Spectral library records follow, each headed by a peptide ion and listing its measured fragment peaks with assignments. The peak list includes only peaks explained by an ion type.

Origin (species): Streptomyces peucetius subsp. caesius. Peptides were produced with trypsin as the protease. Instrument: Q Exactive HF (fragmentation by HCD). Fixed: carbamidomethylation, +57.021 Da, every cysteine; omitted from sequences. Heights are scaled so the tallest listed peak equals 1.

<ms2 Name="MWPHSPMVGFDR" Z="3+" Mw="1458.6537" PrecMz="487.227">
<mz_array>235.119 290.131 821.397 175.119 494.236 908.431 110.072 159.092 104.053 120.081 593.304 225.099 207.125 890.417 322.151 273.122 437.214 318.126 514.242 724.343 523.245 158.093 550.242 562.767 576.280 112.087 419.199</mz_array>
<intensity_array>1.000 0.472 0.450 0.425 0.390 0.336 0.292 0.266 0.258 0.256 0.237 0.180 0.124 0.122 0.106 0.081 0.080 0.079 0.073 0.060 0.048 0.043 0.043 0.042 0.036 0.034 0.034</intensity_array>
<annotation>"PH internal" "a2" "y7" "y1" "y4" "y8" "imm. H" "imm. W" "imm. M" "imm. F" "y5" "HS internal" "PH-CO internal" "y8-H2O" "PHS internal" "y2-NH3" "y3" "b2" "y9-H2O++" "y6" "y9++" "y1-NH3" "PHSPM internal" "y10-H2O++" "y5-NH3" "imm. R-NH3" "y3-H2O"</annotation>
</ms2>
Match confidence: 0.99

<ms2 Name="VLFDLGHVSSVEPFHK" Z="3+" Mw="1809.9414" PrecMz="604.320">
<mz_array>185.165 528.297 129.102 930.472 213.160 284.171 1029.529 266.162 583.803 147.113 308.171 423.198 668.852 639.324 950.517</mz_array>
<intensity_array>1.000 0.335 0.321 0.297 0.282 0.231 0.168 0.164 0.096 0.091 0.089 0.087 0.071 0.070 0.065</intensity_array>
<annotation>"a2" "y4" "y1-H2O" "y8" "b2" "y2" "y9" "y2-H2O" "y10++" "y1" "LGH internal" "DLGH internal" "y12++" "y5-H2O" "b9-H2O"</annotation>
</ms2>
Match confidence: 0.99

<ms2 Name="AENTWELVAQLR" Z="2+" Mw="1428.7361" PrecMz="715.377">
<mz_array>828.495 699.452 1014.574 586.367 487.299 175.119 173.092 201.087 159.092 416.264 216.099 1115.621 288.203 188.103 198.088 1229.657 102.056 398.168 315.130 226.083 416.178 810.488 158.093 271.177 101.072 244.095 1211.661</mz_array>
<intensity_array>1.000 0.647 0.610 0.577 0.500 0.464 0.341 0.304 0.299 0.188 0.183 0.172 0.150 0.131 0.124 0.118 0.118 0.114 0.114 0.090 0.083 0.074 0.062 0.061 0.057 0.055 0.051</intensity_array>
<annotation>"y7" "y6" "y8" "y5" "y4" "y1" "a2" "b2" "imm. W" "y3" "NT internal" "y9" "y2" "NT-CO internal" "NT-H2O internal" "y10" "imm. E" "b4-H2O" "b3" "EN-H2O internal" "b4" "y7-H2O" "y1-NH3" "y2-NH3" "imm. Q" "EN internal" "y10-H2O"</annotation>
</ms2>
Match confidence: 0.99

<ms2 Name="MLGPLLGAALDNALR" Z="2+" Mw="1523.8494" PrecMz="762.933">
<mz_array>900.490 1013.578 268.166 155.081 473.285 183.149 843.472 217.137 211.145 175.120 772.433 1280.737 381.249 245.132 701.394 127.087 1126.659 143.118 588.309 324.228 1223.702 302.153 484.297 512.289 612.356 171.113</mz_array>
<intensity_array>1.000 0.323 0.228 0.208 0.193 0.179 0.161 0.159 0.157 0.148 0.117 0.117 0.107 0.101 0.080 0.070 0.061 0.058 0.050 0.048 0.047 0.045 0.038 0.036 0.030 0.029</intensity_array>
<annotation>"y9" "y10" "LGP internal" "GP internal" "y4" "PL-CO internal" "y8" "a2" "PL internal" "y1" "y7" "y13" "LGPL internal" "b2" "y6" "GP-CO internal" "y11" "LG-CO internal" "y5" "PLL internal" "y12" "b3" "a5" "b5" "y12++" "LG internal"</annotation>
</ms2>
Match confidence: 0.99

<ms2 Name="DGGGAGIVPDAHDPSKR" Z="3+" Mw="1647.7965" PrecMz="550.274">
<mz_array>487.300 511.755 1022.505 175.119 173.056 536.209 171.113 143.118 561.290 810.422 287.100 405.716 230.077 602.326 739.381 213.088 145.061 243.110 242.151 172.073 269.089 370.196 925.455 129.066 502.749 463.231 646.339 212.067 284.125 324.131 340.125 186.087</mz_array>
<intensity_array>1.000 0.743 0.610 0.513 0.268 0.267 0.259 0.256 0.236 0.224 0.197 0.173 0.144 0.141 0.132 0.120 0.111 0.108 0.105 0.088 0.088 0.083 0.083 0.079 0.071 0.069 0.067 0.066 0.066 0.065 0.063 0.061</intensity_array>
<annotation>"y4" "y9++" "y9" "y1" "b2" "PDAHD internal" "GI internal" "GI-CO internal" "y10++" "y7" "b4" "y7++" "b3" "y5" "y6" "PD internal" "a2" "GGGA internal" "AGI internal" "GGG internal" "b4-H2O" "y6++" "y8" "GA internal" "y9-H2O++" "y8++" "y12++" "b3-H2O" "PDA internal" "DAH internal" "b5-H2O" "GGA internal"</annotation>
</ms2>
Match confidence: 0.99

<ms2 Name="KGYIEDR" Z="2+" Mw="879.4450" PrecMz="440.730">
<mz_array>84.081 752.359 175.119 290.146 432.218 532.272 419.190 695.334 169.098 86.097 136.076 101.108 273.119 186.125 158.093</mz_array>
<intensity_array>1.000 0.245 0.237 0.138 0.128 0.101 0.072 0.066 0.066 0.062 0.056 0.048 0.034 0.028 0.027</intensity_array>
<annotation>"imm. K-NH3" "y6" "y1" "y2" "precursor-NH3++" "y4" "y3" "y5" "b2-NH3" "imm. L/I" "imm. Y" "a1" "y2-NH3" "b2" "y1-NH3"</annotation>
</ms2>
Match confidence: 0.99